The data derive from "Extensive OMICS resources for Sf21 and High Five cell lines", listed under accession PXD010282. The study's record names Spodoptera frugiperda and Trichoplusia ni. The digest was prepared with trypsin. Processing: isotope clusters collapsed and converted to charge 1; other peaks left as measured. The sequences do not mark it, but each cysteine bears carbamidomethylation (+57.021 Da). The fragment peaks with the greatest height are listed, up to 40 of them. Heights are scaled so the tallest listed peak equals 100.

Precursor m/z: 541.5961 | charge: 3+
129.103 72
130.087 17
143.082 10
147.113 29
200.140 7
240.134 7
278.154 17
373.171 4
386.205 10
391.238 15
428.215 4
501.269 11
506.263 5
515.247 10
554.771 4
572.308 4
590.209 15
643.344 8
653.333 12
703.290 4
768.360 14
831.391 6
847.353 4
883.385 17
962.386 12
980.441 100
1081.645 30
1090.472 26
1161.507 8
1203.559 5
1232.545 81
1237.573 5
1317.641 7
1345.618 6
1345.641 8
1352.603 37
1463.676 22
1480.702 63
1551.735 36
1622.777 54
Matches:
1. AAKDEKPDDFDIMK, very strong
Formula: C70H111N17O25S
Theoretical neutral mass: 1621.7658 Da
Precursor error: +0.4 ppm
Bonds covered: 13 of 13
Precursor neutral mass: 1621.766 Da
Peak identities: 129.103 is y1-H2O+; 130.087 is y1-NH3+; 143.082 is b2+; 147.113 is y1+; 200.140 is internal AK; 278.154 is y2+; 373.171 is internal KDE; 386.205 is b4+; 391.238 is y3+; 428.215 is b8++; 501.269 is internal KDEK; 506.263 is y4+; 515.247 is b5+; 554.771 is y9++; 590.209 is internal PDDFD; 643.344 is b6+; 653.333 is y5+; 703.290 is internal PDDFDI; 768.360 is y6+; 883.385 is y7+; 980.441 is y8+; 1232.545 is b11+; 1237.573 is y10+; 1317.641 is a12+; 1345.618 is b12+; 1352.603 is y11+; 1463.676 is y12-NH3+; 1480.702 is y12+; 1551.735 is y13+; 1622.777 is p+